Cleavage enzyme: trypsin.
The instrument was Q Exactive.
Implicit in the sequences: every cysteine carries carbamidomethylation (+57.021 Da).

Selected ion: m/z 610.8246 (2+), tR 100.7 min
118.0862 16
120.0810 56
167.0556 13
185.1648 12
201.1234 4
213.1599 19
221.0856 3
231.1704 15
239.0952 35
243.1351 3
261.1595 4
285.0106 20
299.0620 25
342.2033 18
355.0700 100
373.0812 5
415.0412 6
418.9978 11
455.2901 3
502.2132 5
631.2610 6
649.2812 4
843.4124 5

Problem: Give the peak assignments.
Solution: 118.09 y_1, 231.17 y_2, 213.16 b_2, 342.20 b_3, 455.29 b_4, 843.41 b_8, 185.16 a_2, 120.08 imm F

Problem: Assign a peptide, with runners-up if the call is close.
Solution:
1. VLELSDADFLV (confidence 0.99)